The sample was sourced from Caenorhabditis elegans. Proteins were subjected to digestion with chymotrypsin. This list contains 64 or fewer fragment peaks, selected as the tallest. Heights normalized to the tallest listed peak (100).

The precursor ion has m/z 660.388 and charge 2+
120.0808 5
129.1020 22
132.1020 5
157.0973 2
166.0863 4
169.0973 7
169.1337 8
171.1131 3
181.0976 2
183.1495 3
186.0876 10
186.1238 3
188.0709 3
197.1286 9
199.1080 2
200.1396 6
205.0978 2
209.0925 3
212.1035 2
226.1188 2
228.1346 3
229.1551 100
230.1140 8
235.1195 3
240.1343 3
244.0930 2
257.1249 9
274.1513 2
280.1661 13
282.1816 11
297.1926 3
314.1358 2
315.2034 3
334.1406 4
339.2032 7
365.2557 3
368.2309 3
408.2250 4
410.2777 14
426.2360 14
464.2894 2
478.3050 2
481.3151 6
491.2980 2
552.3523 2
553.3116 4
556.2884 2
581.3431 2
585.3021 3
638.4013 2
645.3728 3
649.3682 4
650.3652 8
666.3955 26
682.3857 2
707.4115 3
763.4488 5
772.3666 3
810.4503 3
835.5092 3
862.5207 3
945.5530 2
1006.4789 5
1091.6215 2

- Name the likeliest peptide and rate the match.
  NAAKPAIPVTQPL
Assignment confidence: firm

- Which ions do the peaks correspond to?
  y1 = 132.1020, int. PA = 169.0973, int. PV-CO = 169.1337, b2 = 186.0876, int. PV = 197.1286, int. AK = 200.1396, int. TQ-H2O = 212.1035, int. QP = 226.1188, y2 = 229.1551, int. TQ = 230.1140, b3 = 257.1249, int. PAI = 282.1816, int. AKP = 297.1926, y3-H2O = 339.2032, int. AAKP = 368.2309, int. KPAI = 410.2777, int. PVTQ = 426.2360, int. PAIPV = 478.3050, b6 = 553.3116, a7 = 638.4013, b7-NH3 = 649.3682, b7 = 666.3955, b8 = 763.4488, b9 = 862.5207, b10-H2O = 945.5530, b11 = 1091.6215

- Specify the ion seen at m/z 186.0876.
  For m/z 186.0876, the assignment is b2: the first 2 residues (NA), charge 1+.

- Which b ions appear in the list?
  b2, b3, b6, b7, b8, b9 and b11.